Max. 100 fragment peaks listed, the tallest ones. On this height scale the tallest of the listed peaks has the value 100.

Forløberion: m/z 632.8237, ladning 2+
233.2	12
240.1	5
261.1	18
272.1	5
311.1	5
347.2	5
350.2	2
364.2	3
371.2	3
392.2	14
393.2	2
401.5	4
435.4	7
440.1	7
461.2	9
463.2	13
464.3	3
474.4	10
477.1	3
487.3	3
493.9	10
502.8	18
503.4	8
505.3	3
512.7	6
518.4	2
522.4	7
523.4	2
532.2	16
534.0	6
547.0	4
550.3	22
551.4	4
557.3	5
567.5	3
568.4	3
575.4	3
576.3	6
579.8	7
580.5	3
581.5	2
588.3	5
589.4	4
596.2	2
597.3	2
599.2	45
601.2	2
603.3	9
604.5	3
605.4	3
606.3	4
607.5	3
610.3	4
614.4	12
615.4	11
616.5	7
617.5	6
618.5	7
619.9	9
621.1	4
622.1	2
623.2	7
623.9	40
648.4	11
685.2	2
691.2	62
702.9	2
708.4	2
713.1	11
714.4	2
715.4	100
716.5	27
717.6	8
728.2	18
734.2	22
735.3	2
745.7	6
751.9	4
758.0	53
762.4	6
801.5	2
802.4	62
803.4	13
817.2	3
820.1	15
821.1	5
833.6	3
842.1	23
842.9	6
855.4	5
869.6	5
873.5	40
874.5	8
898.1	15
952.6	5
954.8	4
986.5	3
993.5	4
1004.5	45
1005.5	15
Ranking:
* LFMASPDGSIAR [0.99]
Mods: none | Molecular formula: C55H89N15O17S | Theoretical neutral mass: 1263.6282 Da | Matched intensity: 46% | Cleavages seen: 5 of 11 | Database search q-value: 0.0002 | Protein: Probable arabinosyltransferase C (embC, P9WNL5) | Residues: 522-533 | Taxon: Mycobacterium tuberculosis
Fragment annotation:
| m/z | ion |
|---|---|
| 233.2 | a2 |
| 261.1 | b2 |
| 364.2 | a3 |
| 392.2 | b3 |
| 393.2 | b3 iso1 |
| 463.2 | b4 |
| 464.3 | b4 iso1 |
| 493.9 | y10-H2O++ |
| 502.8 | y10++ |
| 532.2 | b5-H2O |
| 550.3 | b5 |
| 551.4 | b5 iso1 |
| 623.9 | p-H2O++ |
| 715.4 | y7 |
| 716.5 | y7 iso1 |
| 762.4 | b7 |
| 802.4 | y8 |
| 803.4 | y8 iso1 |
| 855.4 | y9-H2O |
| 873.5 | y9 |
| 874.5 | y9 iso1 |
| 986.5 | y10-H2O |
| 1004.5 | y10 |
| 1005.5 | y10 iso1 |

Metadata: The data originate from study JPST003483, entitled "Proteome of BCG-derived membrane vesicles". Organism of origin: Mycobacterium tuberculosis variant bovis BCG. Sample conditions: strain: BCG; material: membrane vesicles; extract: SDS-PAGE in-gel tryptic digest. Protein digestion was performed with trypsin. MS/MS acquired on LTQ Orbitrap Velos Pro. Low-resolution MS/MS; allow 0.5 m/z on fragment masses.